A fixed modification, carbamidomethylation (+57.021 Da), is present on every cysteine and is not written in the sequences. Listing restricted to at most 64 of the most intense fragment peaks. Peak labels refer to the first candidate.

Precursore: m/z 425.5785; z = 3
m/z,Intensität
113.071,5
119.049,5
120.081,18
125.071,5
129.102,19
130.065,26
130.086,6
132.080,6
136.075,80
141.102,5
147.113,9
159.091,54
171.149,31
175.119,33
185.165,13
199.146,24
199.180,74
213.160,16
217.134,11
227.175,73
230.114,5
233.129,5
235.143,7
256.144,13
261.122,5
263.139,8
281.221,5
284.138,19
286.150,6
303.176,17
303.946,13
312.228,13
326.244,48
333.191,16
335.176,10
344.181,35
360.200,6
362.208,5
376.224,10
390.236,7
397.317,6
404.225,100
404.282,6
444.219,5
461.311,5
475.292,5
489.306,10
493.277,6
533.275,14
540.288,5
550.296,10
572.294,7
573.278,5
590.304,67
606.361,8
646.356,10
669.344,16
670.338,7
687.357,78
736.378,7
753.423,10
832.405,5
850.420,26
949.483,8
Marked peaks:
175.119 → y1
303.176 → y2
404.225 → y3
590.304 → y4
687.357 → y5
344.181 → y5++
850.420 → y6
949.483 → y7
227.175 → b2
326.244 → b3
286.150 → y2-NH3
572.294 → y4-H2O
573.278 → y4-NH3
669.344 → y5-H2O
335.176 → y5-H2O++
832.405 → y6-H2O
199.180 → a2
171.149 → internal-VV-CO
185.165 → internal-LV-CO
199.146 → internal-VV
213.160 → internal-LV
230.114 → internal-TQ
233.129 → internal-YP-CO
235.143 → internal-VY-CO
256.144 → internal-PW-CO
261.122 → internal-YP
263.139 → internal-VY
284.138 → internal-PW
312.228 → internal-LVV
362.208 → internal-VVY
475.292 → internal-LVVY
136.075 → Y immonium
159.091 → W immonium
What it could be:
#1 LLVVYPWTQR | 99%
Elemental formula: C62H95N15O14
Theoretical neutral mass: 1273.7183 Da
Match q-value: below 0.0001
Observed mass: 1273.714 Da
Order not fixed by the main ion series: none

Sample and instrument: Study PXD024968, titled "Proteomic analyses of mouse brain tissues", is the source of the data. The sample under study is from Mus musculus. Digestion enzyme: trypsin. Fragmentation was carried out by HCD, with Q Exactive HF as the instrument.